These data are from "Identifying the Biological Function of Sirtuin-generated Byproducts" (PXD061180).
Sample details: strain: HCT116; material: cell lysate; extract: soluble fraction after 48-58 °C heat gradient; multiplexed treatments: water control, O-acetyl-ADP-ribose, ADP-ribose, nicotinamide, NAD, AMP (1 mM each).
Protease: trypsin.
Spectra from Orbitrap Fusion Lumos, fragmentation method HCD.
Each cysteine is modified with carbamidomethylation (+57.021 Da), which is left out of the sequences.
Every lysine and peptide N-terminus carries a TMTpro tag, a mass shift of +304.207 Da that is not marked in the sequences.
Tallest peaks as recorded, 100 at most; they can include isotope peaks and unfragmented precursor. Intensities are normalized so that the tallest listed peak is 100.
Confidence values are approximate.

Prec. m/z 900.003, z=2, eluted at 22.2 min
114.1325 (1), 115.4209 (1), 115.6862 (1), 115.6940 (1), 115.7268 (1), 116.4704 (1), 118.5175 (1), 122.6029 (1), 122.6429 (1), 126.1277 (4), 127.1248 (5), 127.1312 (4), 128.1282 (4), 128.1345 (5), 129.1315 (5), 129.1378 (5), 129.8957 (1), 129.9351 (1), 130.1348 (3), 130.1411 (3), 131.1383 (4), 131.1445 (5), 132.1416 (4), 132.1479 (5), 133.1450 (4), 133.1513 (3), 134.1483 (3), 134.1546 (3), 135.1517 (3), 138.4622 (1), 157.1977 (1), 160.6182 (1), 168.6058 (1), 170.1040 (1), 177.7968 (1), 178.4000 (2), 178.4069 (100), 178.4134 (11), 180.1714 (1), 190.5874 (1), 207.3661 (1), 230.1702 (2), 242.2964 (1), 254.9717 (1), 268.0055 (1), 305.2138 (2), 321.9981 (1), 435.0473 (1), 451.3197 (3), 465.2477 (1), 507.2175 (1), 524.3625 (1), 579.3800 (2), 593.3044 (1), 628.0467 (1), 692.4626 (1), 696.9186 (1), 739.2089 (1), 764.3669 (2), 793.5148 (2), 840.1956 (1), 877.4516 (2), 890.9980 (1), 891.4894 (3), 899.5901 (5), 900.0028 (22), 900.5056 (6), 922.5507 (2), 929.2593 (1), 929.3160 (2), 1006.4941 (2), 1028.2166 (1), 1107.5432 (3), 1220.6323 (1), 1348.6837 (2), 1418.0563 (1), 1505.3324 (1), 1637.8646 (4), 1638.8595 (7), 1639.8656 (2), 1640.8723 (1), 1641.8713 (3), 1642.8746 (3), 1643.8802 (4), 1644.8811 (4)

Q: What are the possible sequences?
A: CQGNLETLQK
Conf.: 99%

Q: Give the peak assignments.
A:
900.0028 → precursor 2+
900.5056 → precursor 2+ iso1
128.1345 → reporter ion
129.1315 → reporter ion
132.1479 → reporter ion
129.1378 → reporter ion
131.1445 → reporter ion
127.1248 → reporter ion
132.1416 → reporter ion
126.1277 → reporter ion
128.1282 → reporter ion
127.1312 → reporter ion
133.1450 → reporter ion
131.1383 → reporter ion
130.1411 → reporter ion
891.4894 → precursor-NH3 2+
134.1546 → reporter ion
133.1513 → reporter ion
134.1483 → reporter ion
1107.5432 → b7
130.1348 → reporter ion
451.3197 → y1
135.1517 → reporter ion
1348.6837 → b9
1006.4941 → b6
877.4516 → b5
579.3800 → y2
793.5148 → y4
764.3669 → b4
922.5507 → y5
305.2138 → intact tag
1220.6323 → b8
593.3044 → b2
890.9980 → precursor-H2O 2+
465.2477 → b1
692.4626 → y3

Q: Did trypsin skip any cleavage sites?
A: None were missed.